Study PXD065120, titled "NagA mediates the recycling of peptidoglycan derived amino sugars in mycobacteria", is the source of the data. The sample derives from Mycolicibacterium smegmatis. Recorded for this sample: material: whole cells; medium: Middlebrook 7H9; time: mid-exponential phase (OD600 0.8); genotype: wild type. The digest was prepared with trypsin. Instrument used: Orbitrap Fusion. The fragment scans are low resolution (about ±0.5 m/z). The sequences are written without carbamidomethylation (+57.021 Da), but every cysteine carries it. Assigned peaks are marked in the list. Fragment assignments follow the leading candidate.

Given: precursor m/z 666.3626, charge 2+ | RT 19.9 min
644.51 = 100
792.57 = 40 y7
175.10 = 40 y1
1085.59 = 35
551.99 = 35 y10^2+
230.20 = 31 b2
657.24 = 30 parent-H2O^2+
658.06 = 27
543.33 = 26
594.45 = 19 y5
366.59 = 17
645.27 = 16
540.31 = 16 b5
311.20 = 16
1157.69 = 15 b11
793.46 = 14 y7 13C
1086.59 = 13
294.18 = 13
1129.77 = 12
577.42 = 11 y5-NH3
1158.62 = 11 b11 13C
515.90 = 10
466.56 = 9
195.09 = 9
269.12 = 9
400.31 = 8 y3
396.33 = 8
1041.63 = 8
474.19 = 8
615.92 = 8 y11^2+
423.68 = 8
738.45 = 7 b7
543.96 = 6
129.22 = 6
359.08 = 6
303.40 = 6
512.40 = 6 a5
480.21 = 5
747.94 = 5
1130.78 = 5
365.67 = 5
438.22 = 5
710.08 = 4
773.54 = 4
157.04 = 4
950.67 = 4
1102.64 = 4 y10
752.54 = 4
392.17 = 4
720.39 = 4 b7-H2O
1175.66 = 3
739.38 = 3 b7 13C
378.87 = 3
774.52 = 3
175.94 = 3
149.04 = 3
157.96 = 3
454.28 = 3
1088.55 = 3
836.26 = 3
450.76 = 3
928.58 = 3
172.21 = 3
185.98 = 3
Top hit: TQPGRPTPPPQR
How sure: 99%
Backbone bonds with an ion: 6 of 11; Measured neutral mass: 1330.711 Da; Order taken from the database: P3-R5, P6-T7, P10-Q11